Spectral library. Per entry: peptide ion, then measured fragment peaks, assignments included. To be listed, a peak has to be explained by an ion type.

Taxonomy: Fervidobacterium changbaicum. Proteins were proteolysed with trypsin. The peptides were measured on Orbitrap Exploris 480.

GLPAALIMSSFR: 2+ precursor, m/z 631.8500
- (120.081,83) imm(F)
- (143.118,36) a2
- (171.112,20) b2
- (175.118,15) y1
- (240.134,67) int. PAA
- (353.217,41) int. LPAA
- (409.222,17) y3
- (496.253,16) y4
- (546.793,20) y10++
- (627.293,60) y5
- (740.376,73) y6
- (853.457,54) y7
- (924.498,100) y8
- (995.535,48) y9
- (1092.596,36) y10
P(correct): 99%

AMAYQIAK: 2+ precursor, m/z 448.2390
- (129.102,36) y1-H2O
- (130.086,8) y1-NH3
- (136.075,27) imm(Y)
- (147.113,18) y1
- (175.090,100) a2
- (203.085,36) b2
- (218.150,16) y2
- (331.234,15) y3
- (363.166,43) int. AYQ
- (442.266,9) y4-NH3
- (459.294,7) y4
- (476.250,10) int. AYQI
- (622.357,17) y5
- (693.393,57) y6
P(correct): 99%

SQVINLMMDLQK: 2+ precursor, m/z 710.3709
- (129.102,4) y1-H2O
- (147.113,4) y1
- (185.165,4) int. VI-CO
- (188.103,4) a2
- (199.071,6) b2-NH3
- (200.139,4) int. QV-CO
- (213.160,2) int. VI
- (216.098,100) b2
- (228.134,9) int. QV
- (242.150,3) int. LQ
- (257.161,3) y2-H2O
- (258.145,7) y2-NH3
- (275.172,5) y2
- (298.140,3) b3-NH3
- (315.166,31) b3
- (327.203,4) int. VIN
- (341.219,4) int. QVI
- (359.175,4) int. NLM
- (378.116,4) int. MMD
- (388.258,8) y3
- (440.287,3) int. VINL
- (491.197,3) int. LMMD
- (503.282,9) y4
- (634.324,11) y5
- (765.366,13) y6
- (878.442,9) y7
- (975.459,3) y8-NH3
- (992.488,23) y8
- (1105.569,18) y9
- (1204.650,10) y10
P(correct): 99%